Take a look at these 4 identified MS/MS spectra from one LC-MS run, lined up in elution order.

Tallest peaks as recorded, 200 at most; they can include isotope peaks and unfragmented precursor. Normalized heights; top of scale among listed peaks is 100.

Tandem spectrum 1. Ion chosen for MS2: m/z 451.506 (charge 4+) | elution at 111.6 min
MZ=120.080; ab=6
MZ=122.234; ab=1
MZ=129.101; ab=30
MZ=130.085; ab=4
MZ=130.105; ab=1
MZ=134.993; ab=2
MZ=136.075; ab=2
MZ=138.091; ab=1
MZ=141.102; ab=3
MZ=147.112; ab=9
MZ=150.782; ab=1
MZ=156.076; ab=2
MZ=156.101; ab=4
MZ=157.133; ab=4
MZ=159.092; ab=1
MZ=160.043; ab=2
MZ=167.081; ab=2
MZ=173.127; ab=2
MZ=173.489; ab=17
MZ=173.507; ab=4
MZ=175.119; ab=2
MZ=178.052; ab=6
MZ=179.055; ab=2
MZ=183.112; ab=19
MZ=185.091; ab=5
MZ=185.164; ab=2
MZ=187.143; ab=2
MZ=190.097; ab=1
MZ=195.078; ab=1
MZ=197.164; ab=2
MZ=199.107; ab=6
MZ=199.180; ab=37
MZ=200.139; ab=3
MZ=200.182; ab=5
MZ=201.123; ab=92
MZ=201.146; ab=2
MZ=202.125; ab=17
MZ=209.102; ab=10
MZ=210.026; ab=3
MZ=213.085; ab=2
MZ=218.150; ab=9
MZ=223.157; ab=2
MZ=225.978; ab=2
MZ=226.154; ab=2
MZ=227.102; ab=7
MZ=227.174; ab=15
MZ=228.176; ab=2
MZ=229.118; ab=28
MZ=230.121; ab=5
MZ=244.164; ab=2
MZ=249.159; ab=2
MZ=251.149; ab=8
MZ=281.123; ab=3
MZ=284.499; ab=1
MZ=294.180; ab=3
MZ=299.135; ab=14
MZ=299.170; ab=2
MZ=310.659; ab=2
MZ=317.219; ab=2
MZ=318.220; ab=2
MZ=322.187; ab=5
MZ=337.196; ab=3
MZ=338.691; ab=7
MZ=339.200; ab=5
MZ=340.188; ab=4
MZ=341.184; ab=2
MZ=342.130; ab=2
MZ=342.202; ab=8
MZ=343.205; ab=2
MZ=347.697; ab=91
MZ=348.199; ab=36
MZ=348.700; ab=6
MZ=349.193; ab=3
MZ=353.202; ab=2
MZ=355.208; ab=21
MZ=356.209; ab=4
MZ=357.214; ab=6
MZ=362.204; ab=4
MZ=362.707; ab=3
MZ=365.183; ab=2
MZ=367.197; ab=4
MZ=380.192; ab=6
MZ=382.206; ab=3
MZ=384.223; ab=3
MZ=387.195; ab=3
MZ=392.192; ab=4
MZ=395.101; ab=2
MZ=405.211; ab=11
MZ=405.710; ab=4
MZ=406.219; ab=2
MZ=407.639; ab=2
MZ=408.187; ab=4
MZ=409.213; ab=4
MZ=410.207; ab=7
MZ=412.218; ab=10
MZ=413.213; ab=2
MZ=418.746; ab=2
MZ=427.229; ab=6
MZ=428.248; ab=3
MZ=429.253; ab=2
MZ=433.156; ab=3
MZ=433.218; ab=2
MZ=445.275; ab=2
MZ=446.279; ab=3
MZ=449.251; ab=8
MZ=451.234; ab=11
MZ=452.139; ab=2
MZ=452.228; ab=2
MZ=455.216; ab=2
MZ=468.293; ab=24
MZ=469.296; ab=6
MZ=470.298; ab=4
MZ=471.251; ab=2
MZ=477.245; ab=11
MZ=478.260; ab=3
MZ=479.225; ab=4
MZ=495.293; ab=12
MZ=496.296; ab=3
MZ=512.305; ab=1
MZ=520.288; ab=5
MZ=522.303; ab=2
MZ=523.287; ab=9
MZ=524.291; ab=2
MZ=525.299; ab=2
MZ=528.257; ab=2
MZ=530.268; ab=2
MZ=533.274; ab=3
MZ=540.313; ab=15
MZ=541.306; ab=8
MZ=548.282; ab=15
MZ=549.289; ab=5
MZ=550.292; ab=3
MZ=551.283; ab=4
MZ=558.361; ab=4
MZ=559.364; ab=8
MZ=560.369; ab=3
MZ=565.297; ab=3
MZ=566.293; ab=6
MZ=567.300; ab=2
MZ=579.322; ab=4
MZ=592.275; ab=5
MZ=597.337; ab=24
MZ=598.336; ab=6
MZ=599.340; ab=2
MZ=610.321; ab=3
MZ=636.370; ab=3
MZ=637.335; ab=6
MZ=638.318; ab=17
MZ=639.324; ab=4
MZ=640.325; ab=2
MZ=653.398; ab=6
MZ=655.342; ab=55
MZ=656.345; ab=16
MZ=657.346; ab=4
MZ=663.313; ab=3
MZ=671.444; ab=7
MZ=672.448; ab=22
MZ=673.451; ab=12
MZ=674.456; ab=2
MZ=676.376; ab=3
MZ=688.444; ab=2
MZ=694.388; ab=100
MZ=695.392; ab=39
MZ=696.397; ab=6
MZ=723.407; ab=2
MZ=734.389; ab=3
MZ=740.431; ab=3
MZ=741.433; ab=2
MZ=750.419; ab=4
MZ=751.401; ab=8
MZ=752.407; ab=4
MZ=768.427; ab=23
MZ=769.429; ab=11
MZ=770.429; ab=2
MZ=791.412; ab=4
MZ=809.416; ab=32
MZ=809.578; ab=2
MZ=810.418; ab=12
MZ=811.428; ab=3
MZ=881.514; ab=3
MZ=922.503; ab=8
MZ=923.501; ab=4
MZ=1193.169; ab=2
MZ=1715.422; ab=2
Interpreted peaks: y1-H2O = 129.101, y1-NH3 = 130.085, y1-H2O+i = 130.105, y1 = 147.112, int(PS-H2O) = 167.081, int(PS) = 185.091, int(PE-CO) = 199.107, int(IL-CO) = 199.180, y2-H2O = 200.139, int(IL-CO)+i = 200.182, a2 = 201.123, a2+i = 202.125, int(HA) = 209.102, int(DP) = 213.085, y2 = 218.150, int(LH-CO) = 223.157, int(KP) = 226.154, int(PE) = 227.102, int(IL) = 227.174, int(IL)+i = 228.176, b2 = 229.118, b2+i = 230.121, int(LH) = 251.149, int(PSN-H2O) = 281.123, int(PSN) = 299.135, y5²⁺ = 299.170, int(LHA) = 322.187, y3-H2O = 337.196, y6-H2O²⁺ = 338.691, b3-H2O = 339.200, b3-NH3 = 340.188, int(DPE) = 342.130, y6²⁺ = 347.697, y6²⁺+i = 348.199, y6²⁺+2i = 348.700, y3 = 355.208, y3+i = 356.209, b3 = 357.214, int(ELH) = 380.192, y7²⁺ = 405.211, y7²⁺+i = 405.710, int(PSNI) = 412.218, int(KPSN) = 427.229, int(SNIL) = 428.248, int(LDPE) = 455.216, y4 = 468.293, y4+i = 469.296, y4+2i = 470.298, int(PELH) = 477.245, b5-H2O = 523.287, b5-H2O+i = 524.291, int(PELHA) = 548.282, int(PELHA)+i = 549.289, int(PELHA)+2i = 550.292, y5-H2O = 579.322, y5 = 597.337, y5+i = 598.336, y5+2i = 599.340, b6-H2O = 637.335, b6-NH3 = 638.318, b6-NH3+i = 639.324, b6-NH3+2i = 640.325, b6 = 655.342, b6+i = 656.345, b6+2i = 657.346, y6-H2O = 676.376, y6 = 694.388, y6+i = 695.392, y6+2i = 696.397, a7 = 740.431, a7+i = 741.433, b7-H2O = 750.419, b7-NH3 = 751.401, b7-NH3+i = 752.407, b7 = 768.427, b7+i = 769.429, b7+2i = 770.429, y7-H2O = 791.412, y7 = 809.416, y7+i = 810.418, y7+2i = 811.428, b8 = 881.514, y8 = 922.503, y8+i = 923.501
ID: DLKPSNILLDPELHAK
Confidence in the match: confident, 99%
Probably co-isolated: DILLQGLK (2+), giving y3 = 317.219, b3 = 342.202, y4 = 445.275, y5 = 558.361, y6 = 671.444

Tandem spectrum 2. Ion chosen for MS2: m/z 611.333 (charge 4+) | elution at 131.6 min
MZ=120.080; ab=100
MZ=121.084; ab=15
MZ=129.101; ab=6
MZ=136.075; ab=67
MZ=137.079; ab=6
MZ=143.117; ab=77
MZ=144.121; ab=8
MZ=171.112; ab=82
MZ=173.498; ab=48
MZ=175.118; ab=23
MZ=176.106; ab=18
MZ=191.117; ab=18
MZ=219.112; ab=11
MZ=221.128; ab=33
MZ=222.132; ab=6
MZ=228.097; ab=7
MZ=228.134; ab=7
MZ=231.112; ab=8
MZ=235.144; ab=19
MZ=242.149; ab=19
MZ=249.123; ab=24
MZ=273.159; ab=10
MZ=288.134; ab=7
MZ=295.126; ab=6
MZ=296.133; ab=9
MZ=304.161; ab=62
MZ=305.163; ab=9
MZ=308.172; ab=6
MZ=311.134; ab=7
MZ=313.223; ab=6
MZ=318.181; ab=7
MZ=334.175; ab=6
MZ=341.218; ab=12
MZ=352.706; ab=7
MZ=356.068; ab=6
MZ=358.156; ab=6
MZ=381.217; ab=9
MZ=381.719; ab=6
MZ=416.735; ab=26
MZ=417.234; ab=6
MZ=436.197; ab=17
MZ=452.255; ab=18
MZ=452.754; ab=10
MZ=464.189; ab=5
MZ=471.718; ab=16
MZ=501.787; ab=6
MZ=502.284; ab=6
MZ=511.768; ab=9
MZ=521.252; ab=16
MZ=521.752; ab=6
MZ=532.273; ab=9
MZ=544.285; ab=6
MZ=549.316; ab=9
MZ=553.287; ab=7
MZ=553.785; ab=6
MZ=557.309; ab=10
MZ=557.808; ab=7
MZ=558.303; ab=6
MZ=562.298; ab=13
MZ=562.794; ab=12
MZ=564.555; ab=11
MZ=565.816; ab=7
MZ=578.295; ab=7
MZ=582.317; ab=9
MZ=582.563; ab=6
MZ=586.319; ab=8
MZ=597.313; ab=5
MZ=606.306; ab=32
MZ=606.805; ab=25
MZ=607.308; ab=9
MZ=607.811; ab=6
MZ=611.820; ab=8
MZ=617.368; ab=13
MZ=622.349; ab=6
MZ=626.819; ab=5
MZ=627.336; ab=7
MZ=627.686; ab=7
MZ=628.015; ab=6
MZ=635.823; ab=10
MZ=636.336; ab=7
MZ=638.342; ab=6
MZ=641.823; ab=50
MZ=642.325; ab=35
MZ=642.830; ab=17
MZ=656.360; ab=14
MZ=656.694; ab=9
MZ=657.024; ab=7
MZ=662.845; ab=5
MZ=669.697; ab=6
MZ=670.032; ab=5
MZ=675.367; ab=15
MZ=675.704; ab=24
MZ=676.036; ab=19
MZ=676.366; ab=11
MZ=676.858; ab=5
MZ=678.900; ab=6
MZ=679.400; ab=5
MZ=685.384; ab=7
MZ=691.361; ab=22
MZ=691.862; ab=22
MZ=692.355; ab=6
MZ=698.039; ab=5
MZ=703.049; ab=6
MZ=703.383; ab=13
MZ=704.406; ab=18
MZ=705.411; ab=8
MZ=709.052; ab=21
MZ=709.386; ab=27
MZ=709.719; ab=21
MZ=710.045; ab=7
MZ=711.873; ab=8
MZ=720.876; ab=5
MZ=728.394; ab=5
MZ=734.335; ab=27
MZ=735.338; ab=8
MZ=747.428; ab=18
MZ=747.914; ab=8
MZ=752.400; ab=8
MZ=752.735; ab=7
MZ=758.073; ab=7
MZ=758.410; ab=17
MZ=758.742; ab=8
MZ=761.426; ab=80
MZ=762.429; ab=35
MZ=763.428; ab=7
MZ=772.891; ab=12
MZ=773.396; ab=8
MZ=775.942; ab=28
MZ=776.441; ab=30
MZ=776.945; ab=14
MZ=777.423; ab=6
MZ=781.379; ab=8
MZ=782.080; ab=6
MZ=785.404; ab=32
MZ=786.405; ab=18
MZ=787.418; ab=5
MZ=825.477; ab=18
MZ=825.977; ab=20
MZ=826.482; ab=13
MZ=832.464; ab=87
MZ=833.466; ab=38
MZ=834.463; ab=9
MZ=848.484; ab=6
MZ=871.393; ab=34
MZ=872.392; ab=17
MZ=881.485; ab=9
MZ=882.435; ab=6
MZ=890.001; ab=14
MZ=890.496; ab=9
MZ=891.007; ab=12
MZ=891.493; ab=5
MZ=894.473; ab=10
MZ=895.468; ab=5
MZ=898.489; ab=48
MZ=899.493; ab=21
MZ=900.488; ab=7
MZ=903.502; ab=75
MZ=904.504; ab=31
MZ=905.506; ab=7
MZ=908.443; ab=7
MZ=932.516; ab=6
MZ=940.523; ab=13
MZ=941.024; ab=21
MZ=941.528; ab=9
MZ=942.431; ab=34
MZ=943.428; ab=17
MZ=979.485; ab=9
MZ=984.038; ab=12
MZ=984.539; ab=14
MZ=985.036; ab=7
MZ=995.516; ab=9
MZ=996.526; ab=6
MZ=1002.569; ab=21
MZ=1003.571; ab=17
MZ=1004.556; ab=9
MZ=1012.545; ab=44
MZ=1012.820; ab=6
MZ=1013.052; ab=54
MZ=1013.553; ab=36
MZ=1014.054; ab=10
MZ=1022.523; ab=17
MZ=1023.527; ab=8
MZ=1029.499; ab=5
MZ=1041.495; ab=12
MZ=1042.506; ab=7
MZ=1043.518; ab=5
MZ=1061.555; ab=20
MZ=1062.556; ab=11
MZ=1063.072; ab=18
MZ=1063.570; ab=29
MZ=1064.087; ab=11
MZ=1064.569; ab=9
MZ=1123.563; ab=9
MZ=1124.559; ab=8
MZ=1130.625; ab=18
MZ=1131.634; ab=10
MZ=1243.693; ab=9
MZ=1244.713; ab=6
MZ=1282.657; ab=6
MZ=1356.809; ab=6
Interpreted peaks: immonium F = 120.080, immonium F+i = 121.084, a2 = 143.117, a2+i = 144.121, b2 = 171.112, y1 = 175.118, int(AF-CO) = 191.117, int(AF) = 219.112, int(FT-CO) = 221.128, int(FT-CO)+i = 222.132, int(QV) = 228.134, int(FT-H2O) = 231.112, int(IQ) = 242.149, int(FT) = 249.123, int(GHL) = 308.172, b3 = 318.181, int(IQV) = 341.218, y6²⁺ = 352.706, y7²⁺ = 381.217, y7²⁺+i = 381.719, y8²⁺ = 416.735, y8²⁺+i = 417.234, y9²⁺ = 452.255, y9²⁺+i = 452.754, y10²⁺ = 501.787, y11-NH3²⁺ = 557.309, y11-NH3²⁺+i = 557.808, y11²⁺ = 565.816, y5 = 617.368, y19³⁺ = 656.360, y19³⁺+i = 656.694, y19³⁺+2i = 657.024, y20³⁺ = 675.367, y20³⁺+i = 675.704, y20³⁺+2i = 676.036, y20³⁺+3i = 676.366, y13²⁺ = 678.900, y13²⁺+i = 679.400, y6 = 704.406, y6+i = 705.411, y21³⁺ = 709.052, y21³⁺+i = 709.386, y21³⁺+2i = 709.719, b14-H2O²⁺ = 711.873, b14²⁺ = 720.876, y14²⁺ = 747.428, y22³⁺ = 758.073, y22³⁺+i = 758.410, y22³⁺+2i = 758.742, y7 = 761.426, y7+i = 762.429, y7+2i = 763.428, y15²⁺ = 775.942, y15²⁺+i = 776.441, y15²⁺+2i = 776.945, y16²⁺ = 825.477, y16²⁺+i = 825.977, y16²⁺+2i = 826.482, y8 = 832.464, y8+i = 833.466, y8+2i = 834.463, y17-NH3²⁺ = 881.485, y17²⁺ = 890.001, y17²⁺+i = 890.496, y9 = 903.502, y9+i = 904.504, y9+2i = 905.506, y18²⁺ = 940.523, y18²⁺+i = 941.024, y18²⁺+2i = 941.528, y19²⁺ = 984.038, y19²⁺+i = 984.539, y19²⁺+2i = 985.036, y10 = 1002.569, y10+i = 1003.571, y20²⁺ = 1012.545, y20²⁺+i = 1013.052, y20²⁺+2i = 1013.553, y20²⁺+3i = 1014.054, b22-H2O²⁺ = 1061.555, y21²⁺ = 1063.072, y21²⁺+i = 1063.570, y11 = 1130.625, y11+i = 1131.634, y13 = 1356.809
ID: VAFTGSTEVGHLIQVAAGSSNLKR
Confidence in the match: confident, 99%

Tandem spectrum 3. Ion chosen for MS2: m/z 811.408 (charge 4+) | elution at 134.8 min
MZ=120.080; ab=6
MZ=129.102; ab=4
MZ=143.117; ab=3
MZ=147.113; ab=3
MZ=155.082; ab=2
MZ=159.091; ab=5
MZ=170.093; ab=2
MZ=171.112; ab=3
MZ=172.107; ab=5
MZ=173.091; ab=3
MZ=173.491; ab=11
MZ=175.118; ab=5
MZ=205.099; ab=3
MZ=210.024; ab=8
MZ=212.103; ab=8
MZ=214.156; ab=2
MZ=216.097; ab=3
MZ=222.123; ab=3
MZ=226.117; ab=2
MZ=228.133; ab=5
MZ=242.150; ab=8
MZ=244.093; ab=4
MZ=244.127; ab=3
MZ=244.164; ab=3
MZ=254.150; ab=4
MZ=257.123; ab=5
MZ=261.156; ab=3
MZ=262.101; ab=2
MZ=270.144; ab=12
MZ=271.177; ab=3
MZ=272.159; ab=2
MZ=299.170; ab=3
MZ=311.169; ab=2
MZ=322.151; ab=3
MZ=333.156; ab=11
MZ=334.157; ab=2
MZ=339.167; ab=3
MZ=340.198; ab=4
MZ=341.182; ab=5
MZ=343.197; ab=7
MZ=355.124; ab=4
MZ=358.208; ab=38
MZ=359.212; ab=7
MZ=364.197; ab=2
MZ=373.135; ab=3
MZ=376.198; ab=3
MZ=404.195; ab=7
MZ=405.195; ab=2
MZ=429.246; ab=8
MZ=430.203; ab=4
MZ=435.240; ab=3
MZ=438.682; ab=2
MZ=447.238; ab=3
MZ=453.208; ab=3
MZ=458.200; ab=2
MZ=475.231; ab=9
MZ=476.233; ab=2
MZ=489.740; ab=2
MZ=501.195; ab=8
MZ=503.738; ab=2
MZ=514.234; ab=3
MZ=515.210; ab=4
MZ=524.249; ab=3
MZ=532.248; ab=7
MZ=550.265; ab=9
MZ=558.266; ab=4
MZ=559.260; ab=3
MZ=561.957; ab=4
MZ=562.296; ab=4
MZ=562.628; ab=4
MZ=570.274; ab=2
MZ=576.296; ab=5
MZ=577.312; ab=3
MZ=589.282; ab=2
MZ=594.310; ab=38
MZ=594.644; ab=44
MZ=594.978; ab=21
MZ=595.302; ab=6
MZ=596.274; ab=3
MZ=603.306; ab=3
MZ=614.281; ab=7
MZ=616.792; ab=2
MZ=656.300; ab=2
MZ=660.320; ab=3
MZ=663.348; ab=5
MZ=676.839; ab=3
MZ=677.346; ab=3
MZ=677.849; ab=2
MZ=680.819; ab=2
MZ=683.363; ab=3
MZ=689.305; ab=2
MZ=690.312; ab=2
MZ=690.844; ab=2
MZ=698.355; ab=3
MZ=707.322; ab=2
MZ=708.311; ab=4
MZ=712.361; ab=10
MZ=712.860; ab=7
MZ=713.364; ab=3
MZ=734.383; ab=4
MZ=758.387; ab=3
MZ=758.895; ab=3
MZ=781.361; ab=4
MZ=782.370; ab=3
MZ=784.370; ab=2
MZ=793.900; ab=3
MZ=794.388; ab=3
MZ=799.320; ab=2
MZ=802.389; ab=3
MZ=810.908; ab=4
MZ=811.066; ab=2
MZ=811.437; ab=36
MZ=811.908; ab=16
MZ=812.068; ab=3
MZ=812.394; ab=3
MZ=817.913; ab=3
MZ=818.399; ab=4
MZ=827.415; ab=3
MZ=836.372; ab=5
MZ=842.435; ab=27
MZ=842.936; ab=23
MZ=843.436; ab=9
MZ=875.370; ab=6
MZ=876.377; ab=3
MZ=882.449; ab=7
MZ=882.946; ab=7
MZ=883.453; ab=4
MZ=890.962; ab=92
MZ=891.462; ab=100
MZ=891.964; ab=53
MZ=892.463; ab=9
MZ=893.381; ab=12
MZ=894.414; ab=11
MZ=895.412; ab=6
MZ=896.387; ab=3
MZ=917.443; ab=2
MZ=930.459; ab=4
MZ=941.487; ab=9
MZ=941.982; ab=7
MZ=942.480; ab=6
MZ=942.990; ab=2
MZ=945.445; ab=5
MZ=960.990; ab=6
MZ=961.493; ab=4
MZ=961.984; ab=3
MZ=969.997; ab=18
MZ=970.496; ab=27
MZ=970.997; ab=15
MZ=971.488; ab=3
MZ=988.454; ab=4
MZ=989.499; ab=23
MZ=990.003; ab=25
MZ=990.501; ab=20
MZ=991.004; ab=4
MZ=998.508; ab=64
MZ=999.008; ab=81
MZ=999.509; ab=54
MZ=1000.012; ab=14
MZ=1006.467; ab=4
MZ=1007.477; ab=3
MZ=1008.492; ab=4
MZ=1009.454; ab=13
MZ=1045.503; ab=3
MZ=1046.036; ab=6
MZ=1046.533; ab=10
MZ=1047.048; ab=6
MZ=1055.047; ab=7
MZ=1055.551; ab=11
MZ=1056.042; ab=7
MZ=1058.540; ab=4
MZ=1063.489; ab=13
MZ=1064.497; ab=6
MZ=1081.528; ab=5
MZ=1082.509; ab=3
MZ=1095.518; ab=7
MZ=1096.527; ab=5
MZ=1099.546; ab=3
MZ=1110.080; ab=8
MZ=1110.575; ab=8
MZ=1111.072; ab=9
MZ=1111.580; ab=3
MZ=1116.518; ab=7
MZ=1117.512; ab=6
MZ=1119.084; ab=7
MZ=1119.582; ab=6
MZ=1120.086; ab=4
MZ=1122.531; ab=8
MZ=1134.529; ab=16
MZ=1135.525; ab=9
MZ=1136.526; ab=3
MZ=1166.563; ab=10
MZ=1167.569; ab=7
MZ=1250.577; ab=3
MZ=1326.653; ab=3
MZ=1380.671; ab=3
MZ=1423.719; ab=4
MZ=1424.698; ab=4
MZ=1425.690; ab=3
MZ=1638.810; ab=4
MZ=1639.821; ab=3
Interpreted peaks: immonium F = 120.080, y1-H2O = 129.102, int(GI-CO) = 143.117, y1 = 147.113, int(PG) = 155.082, int(GI) = 171.112, int(AT) = 173.091, b2 = 205.099, int(PN) = 212.103, int(GGT) = 216.097, int(APG) = 226.117, int(GIG) = 228.133, int(IGA) = 242.150, y2-NH3 = 244.127, int(GQA) = 257.123, y2 = 261.156, int(GIGA) = 299.170, b3 = 333.156, b3+i = 334.157, y3-H2O = 340.198, y3-NH3 = 341.182, y3 = 358.208, y3+i = 359.212, a4 = 376.198, b4 = 404.195, b4+i = 405.195, y4 = 429.246, a5 = 447.238, b5-NH3 = 458.200, b5 = 475.231, b5+i = 476.233, b6-H2O = 558.266, y16³⁺ = 561.957, y16³⁺+i = 562.296, y16³⁺+2i = 562.628, y17³⁺ = 594.310, y17³⁺+i = 594.644, y17³⁺+2i = 594.978, int(PPAFNR) = 683.363, b7-H2O = 689.305, b7 = 707.322, y14²⁺ = 758.387, y14²⁺+i = 758.895, y15²⁺ = 793.900, b8 = 836.372, y16²⁺ = 842.435, y16²⁺+i = 842.936, y16²⁺+2i = 843.436, b9-H2O = 875.370, b9-H2O+i = 876.377, y17-NH3²⁺ = 882.449, y17-NH3²⁺+i = 882.946, y17-NH3²⁺+2i = 883.453, y17²⁺ = 890.962, y17²⁺+i = 891.462, y17²⁺+2i = 891.964, y17²⁺+3i = 892.463, b9 = 893.381, y9 = 930.459, y18²⁺ = 941.487, y18²⁺+i = 941.982, y18²⁺+2i = 942.480, y18²⁺+3i = 942.990, y19-H2O²⁺ = 960.990, y19-H2O²⁺+i = 961.493, y19²⁺ = 969.997, y19²⁺+i = 970.496, y19²⁺+2i = 970.997, b10-H2O = 988.454, y20-H2O²⁺ = 989.499, y20-H2O²⁺+i = 990.003, y20-H2O²⁺+2i = 990.501, y20-H2O²⁺+3i = 991.004, y20²⁺ = 998.508, y20²⁺+i = 999.008, y20²⁺+2i = 999.509, y20²⁺+3i = 1000.012, b10 = 1006.467, b10+i = 1007.477, y21-H2O²⁺ = 1046.036, y21-NH3²⁺ = 1046.533, y21²⁺ = 1055.047, y21²⁺+i = 1055.551, b11 = 1063.489, b11+i = 1064.497, y11-NH3 = 1081.528, y23-H2O²⁺ = 1110.080, y23-H2O²⁺+i = 1110.575, y23-H2O²⁺+2i = 1111.072, y23-H2O²⁺+3i = 1111.580, b12-H2O = 1116.518, b12-H2O+i = 1117.512, y23²⁺ = 1119.084, y23²⁺+i = 1119.582, y23²⁺+2i = 1120.086, b12 = 1134.529, b12+i = 1135.525, b12+2i = 1136.526, b18-H2O = 1638.810, b18-H2O+i = 1639.821
ID: FGQAATMEGIGAIGGTPPAFNRPAPGAEFAPNK
Confidence in the match: confident, 99%

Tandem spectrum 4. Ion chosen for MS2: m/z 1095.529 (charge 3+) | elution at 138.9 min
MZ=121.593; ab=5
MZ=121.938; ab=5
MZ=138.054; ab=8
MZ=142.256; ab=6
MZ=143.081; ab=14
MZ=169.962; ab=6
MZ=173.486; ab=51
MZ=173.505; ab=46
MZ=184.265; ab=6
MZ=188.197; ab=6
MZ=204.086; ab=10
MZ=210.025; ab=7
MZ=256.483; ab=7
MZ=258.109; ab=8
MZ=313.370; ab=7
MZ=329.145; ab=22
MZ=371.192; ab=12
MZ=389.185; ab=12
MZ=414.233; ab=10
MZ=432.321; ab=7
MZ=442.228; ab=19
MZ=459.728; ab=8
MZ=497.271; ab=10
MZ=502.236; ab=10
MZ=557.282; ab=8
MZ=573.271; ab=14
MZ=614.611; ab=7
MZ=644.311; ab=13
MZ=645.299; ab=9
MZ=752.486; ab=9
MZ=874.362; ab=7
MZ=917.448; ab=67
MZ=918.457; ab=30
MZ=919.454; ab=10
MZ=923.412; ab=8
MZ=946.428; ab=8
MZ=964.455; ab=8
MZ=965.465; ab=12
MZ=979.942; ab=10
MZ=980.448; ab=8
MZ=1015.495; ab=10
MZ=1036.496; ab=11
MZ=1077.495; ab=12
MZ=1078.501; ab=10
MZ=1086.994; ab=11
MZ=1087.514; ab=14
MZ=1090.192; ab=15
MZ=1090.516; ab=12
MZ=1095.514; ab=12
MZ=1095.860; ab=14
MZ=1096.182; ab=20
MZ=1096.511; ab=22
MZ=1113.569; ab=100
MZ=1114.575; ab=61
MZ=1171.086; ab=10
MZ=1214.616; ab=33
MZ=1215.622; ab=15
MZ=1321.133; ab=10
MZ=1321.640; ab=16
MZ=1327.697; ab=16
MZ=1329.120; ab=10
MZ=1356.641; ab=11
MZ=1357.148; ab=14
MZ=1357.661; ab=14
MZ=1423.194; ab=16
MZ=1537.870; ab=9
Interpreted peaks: b2 = 143.081, int(AAD) = 258.109, b4 = 329.145, int(AADL) = 371.192, a5 = 414.233, b5 = 442.228, y10²⁺ = 557.282, b6 = 573.271, b7 = 644.311, y5-NH3 = 645.299, b16²⁺ = 874.362, y8 = 917.448, y8+i = 918.457, y8+2i = 919.454, b20-H2O²⁺ = 1077.495, y10 = 1113.569, y10+i = 1114.575, y11 = 1214.616, y11+i = 1215.622, y23²⁺ = 1321.133, y23²⁺+i = 1321.640, y12 = 1327.697, y24²⁺ = 1356.641, y24²⁺+i = 1357.148, y24²⁺+2i = 1357.661
ID: AAADLMAYC[Carbamidomethyl]EAHAKEDPLLTPVPASENPFR
Confidence in the match: probable, 90%

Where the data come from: Organism of origin: Mus musculus. The peptides come from proteins digested with trypsin. The instrument was Orbitrap Fusion Lumos, and the fragmentation method was HCD.